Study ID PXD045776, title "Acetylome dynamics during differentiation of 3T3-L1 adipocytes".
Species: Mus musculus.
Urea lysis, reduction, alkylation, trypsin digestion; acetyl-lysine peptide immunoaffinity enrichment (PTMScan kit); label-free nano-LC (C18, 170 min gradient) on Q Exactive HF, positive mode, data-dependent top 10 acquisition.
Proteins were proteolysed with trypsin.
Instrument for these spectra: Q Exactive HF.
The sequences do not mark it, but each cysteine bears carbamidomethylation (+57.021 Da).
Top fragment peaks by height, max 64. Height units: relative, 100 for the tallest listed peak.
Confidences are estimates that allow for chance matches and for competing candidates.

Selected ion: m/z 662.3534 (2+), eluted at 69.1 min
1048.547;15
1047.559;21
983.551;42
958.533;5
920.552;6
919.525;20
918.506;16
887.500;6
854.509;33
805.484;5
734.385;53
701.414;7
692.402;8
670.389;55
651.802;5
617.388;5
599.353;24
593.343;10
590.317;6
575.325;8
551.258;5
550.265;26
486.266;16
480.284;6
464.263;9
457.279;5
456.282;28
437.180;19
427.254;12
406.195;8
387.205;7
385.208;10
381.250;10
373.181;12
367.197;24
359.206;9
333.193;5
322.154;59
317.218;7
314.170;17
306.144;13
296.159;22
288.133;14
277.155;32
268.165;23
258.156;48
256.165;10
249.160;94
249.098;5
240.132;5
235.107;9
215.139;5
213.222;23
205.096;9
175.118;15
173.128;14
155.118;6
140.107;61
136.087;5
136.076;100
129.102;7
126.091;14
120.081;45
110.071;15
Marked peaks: 175.118 (y1), 322.154 (y2), 437.180 (y3), 550.265 (y4), 734.385 (y6), 918.506 (y7), 1047.559 (y8), 277.155 (b2), 406.195 (b3), 590.317 (b4), 258.156 (y2-CH4SO), 373.181 (y3-CH4SO), 486.266 (y4-CH4SO), 599.353 (y5-CH4SO), 670.389 (y6-CH4SO), 854.509 (y7-CH4SO), 983.551 (y8-CH4SO), 249.160 (a2), 367.197 (internal EK(+56.03)A-H2O), 385.208 (internal EK(+56.03)A), 427.254 (internal LEK(+56.03)), 136.076 (Y immonium)
Candidates, best first:
1. YLEK(+56.03)ALLDM(+15.99)R: probable, 90%
Mods: propionylation on K4 and oxidation on M9 | Calculated monoisotopic mass: 1322.6904 Da | Precursor mass error: +1.4 ppm | Share of listed intensity explained: 58% | Bond coverage: 7 of 9 | Taxon: Mus musculus | Peptide ends: one end was not made by the enzyme